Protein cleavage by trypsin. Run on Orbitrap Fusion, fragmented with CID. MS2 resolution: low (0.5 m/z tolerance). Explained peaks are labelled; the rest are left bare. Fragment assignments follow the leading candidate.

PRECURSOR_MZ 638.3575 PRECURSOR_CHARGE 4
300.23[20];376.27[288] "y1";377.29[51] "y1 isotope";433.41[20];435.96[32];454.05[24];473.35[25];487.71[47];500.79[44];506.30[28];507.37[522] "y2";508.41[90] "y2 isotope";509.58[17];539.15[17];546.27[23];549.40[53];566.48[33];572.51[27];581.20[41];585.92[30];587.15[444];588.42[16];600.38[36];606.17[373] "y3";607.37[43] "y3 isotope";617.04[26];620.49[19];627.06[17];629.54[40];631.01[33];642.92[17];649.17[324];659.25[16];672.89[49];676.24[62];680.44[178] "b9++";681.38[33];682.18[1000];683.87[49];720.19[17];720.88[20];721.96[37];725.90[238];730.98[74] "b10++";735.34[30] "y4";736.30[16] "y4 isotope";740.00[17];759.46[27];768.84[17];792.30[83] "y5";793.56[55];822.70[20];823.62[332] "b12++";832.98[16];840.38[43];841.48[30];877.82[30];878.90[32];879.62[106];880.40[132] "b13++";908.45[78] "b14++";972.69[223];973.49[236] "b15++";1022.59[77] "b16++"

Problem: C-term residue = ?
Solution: Lysine, K.

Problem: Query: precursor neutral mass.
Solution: In daltons, 2549.401, from (m/z − 1.00728) × 4.

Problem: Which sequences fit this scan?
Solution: [TMT6plex]-GDK[TMT6plex]DGSLEVTGQLGEVMK[TMT6plex]
How sure: very high
Could also be: -

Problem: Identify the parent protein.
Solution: Lon protease homolog, mitochondrial (LONP1, P36776), residues 794 to 811.

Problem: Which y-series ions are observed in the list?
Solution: y1, y2, y3, y4 and y5.